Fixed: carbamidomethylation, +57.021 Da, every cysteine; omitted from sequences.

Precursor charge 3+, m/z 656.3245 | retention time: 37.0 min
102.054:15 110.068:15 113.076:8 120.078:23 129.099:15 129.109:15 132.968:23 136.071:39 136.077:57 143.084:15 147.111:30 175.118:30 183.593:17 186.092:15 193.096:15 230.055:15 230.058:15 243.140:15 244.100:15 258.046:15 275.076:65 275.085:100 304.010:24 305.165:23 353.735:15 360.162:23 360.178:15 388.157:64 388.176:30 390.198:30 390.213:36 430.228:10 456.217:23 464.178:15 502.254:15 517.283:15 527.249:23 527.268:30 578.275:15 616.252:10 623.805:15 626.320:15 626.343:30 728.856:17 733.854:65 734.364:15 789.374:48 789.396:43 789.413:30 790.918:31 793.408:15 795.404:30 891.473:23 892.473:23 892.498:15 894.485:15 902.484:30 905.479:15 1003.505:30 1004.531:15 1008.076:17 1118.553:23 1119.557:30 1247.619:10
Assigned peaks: 175.118 is y1 +R; 390.213 is y3 +SQ; 527.268 is y4 +H; 626.343 is y5 +V; 789.396 is y6 +Y; 902.484 is y7 +L; 1003.505 is y8 +T; 502.254 is y8++; 1118.553 is y9 +D; 623.805 is y10++ +Q; 733.854 is y12++ +GY; 275.085 is b2 +CN; 388.157 is b3 +I; 789.374 is b13++; 305.165 is y5-NH3++; 258.046 is b2-NH3; 360.162 is a3; 464.178 is internal-GYQD; 136.077 is immonium Y; 734.364 is y12++ iso1; 1119.557 is y9 iso1
Leading candidate: CNIIGYQDTLYVHSQR
Certainty: almost certain
Not ruled out: n/a
PTMs: only the fixed ones
Chemical formula: C85H131N25O27S
Precursor error: +7.6 ppm
Stretches of unproven order: C1-N2, G5-Y6, S14-Q15

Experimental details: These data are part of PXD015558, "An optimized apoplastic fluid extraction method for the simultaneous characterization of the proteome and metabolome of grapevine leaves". The sample was prepared from Vitis vinifera. Sample details: material: leaf apoplastic fluid; extract: apoplastic proteins, methanol/ammonium acetate precipitated, in-gel trypsin digest. Digest: trypsin. Spectra were acquired on TripleTOF 6600.